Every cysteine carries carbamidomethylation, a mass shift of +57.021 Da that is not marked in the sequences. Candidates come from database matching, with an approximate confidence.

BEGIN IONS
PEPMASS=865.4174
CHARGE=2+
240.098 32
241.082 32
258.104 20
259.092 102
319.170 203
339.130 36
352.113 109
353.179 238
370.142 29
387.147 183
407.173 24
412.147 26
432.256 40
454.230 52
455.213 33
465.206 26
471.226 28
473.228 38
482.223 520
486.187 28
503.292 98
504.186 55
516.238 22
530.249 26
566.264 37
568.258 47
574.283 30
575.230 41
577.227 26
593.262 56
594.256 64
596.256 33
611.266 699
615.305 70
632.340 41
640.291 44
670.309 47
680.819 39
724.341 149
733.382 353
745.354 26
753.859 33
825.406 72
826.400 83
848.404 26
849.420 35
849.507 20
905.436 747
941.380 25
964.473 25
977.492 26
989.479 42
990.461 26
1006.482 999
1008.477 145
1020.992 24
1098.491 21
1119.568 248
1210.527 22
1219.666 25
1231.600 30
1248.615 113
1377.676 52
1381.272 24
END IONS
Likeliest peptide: [-17.0265]-QQLEEQKNAPMFQR
How sure: 90%
Modified residues: cyclisation to pyroglutamate on the N-terminus; Monoisotopic mass: 1728.8254 Da; Precursor mass error: -3.0 ppm; Intensity explained: 31%; Bonds covered: 4 of 13; Source protein: Voltage-dependent R-type calcium channel subunit alpha-1E (CACNA1E, Q15878); Organism: Homo sapiens; Neutral mass: 1728.820 Da; Order taken from the database: Q1-Q2, Q6-R14
Peak identities:
b2	240.098
b3	353.179
int. MFQ	407.173
a4	454.230
b4	482.223
b5-H2O	593.262
b5	611.266
y11-NH3²⁺	680.819
b7-H2O	849.420
y9	1119.568
y10-NH3	1231.600
y10	1248.615

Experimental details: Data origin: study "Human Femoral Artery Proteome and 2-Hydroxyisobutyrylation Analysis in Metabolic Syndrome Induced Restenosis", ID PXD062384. The sample originates from Homo sapiens. Tissue ground in liquid nitrogen, lysed in Triton X-100 buffer with protease inhibitors, acetone precipitated, trypsin digested, reduced and alkylated, desalted on Strata X SPE; Khib peptide enrichment for the modification analysis; timsTOF Pro LC-MS/MS. Protease: trypsin. These spectra were measured on timsTOF Pro. Charge deconvolution was applied to those fragments whose charge was readable.